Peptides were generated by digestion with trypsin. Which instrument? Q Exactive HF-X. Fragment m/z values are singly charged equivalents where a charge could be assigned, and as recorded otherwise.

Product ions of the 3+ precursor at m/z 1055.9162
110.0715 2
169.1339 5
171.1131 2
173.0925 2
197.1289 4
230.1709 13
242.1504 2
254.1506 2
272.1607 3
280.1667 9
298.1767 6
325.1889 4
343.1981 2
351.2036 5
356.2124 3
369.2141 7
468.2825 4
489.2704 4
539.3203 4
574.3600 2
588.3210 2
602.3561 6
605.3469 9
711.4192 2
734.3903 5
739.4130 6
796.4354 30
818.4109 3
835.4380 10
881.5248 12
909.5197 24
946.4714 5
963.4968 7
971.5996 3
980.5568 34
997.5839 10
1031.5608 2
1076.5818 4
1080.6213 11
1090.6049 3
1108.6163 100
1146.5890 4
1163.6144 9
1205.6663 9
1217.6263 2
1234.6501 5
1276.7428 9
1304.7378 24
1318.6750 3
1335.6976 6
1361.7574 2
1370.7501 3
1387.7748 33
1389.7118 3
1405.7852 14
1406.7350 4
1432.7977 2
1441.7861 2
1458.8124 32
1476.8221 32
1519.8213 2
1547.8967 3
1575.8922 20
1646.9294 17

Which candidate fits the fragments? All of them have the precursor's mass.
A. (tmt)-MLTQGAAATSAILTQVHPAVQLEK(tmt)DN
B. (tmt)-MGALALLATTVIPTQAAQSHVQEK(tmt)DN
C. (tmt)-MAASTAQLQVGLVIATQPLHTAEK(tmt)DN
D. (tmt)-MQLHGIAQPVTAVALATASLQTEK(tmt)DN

D, which is (tmt)-MQLHGIAQPVTAVALATASLQTEK(tmt)DN.

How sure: 99%
Fragment ions: imm(H) (110.0715), internal-PV-CO (169.1339), internal-GI (171.1131), internal-TA (173.0925), internal-PV (197.1289), whole tag (230.1709), internal-QL (242.1504), internal-VTA-H2O (254.1506), internal-VTA (272.1607), internal-PVT-H2O (280.1667), internal-PVT (298.1767), internal-QPV (325.1889), internal-LQT (343.1981), internal-PVTA (369.2141), internal-PVTAV (468.2825), b2 (489.2704), internal-PVTAVA (539.3203), a3 (574.3600), y3-NH3 (588.3210), b3 (602.3561), y3 (605.3469), a4 (711.4192), y4 (734.3903), b4 (739.4130), b5 (796.4354), y5-NH3 (818.4109), y5 (835.4380), a6 (881.5248), b6 (909.5197), y6-NH3 (946.4714), y6 (963.4968), b7 (980.5568), y7 (1076.5818), a8 (1080.6213), b8-H2O (1090.6049), b8 (1108.6163), y8-NH3 (1146.5890), y8 (1163.6144), b9 (1205.6663), y9-NH3 (1217.6263), y9 (1234.6501), a10 (1276.7428), b10 (1304.7378), y10-NH3 (1318.6750), y10 (1335.6976), b11-H2O (1387.7748), y11-NH3 (1389.7118), b11 (1405.7852), y11 (1406.7350), b12-H2O (1458.8124), b12 (1476.8221), y12 (1519.8213), a13 (1547.8967), b13 (1575.8922), b14 (1646.9294)